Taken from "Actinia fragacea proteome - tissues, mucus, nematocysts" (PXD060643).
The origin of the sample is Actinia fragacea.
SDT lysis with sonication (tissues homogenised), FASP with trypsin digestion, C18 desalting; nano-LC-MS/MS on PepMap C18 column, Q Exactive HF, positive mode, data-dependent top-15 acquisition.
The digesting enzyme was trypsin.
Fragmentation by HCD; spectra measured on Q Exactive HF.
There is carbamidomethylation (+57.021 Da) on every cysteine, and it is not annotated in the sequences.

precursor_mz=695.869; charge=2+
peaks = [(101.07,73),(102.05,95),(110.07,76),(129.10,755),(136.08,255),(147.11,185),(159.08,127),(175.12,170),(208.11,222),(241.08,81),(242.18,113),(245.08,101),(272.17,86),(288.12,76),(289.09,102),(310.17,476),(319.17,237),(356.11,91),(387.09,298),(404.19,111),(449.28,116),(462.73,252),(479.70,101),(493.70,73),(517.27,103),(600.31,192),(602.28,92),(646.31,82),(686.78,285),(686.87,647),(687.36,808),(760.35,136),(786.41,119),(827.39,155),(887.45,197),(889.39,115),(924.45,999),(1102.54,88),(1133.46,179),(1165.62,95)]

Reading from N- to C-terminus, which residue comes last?
R, that is, arginine.

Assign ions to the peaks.
175.12 y1, 319.17 y3, 602.28 y6, 827.39 y8, 924.45 y9, 462.73 y9(2+), 1165.62 y11, 208.11 b2-H2O, 449.28 b4-H2O, 600.31 b12-NH3(2+), 101.07 a1, 686.87 parent-H2O(2+), 687.36 parent-NH3(2+), 242.18 int IK

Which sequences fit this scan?
1) QPIKPPQPADGSR (prob. 0.90)

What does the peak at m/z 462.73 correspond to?
Ion: y9(2+). m/z: 462.73. Corresponds to the last 9 residues (PPQPADGSR), charge 2+.

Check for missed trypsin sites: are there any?
No, none.

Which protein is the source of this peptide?
PDZ and LIM domain protein 5-like isoform X1 (LOC116308055, A0A6P8J2Q6, Actinia tenebrosa), residues 397 to 409.

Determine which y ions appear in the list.
y1, y3, y6, y8, y9 and y11.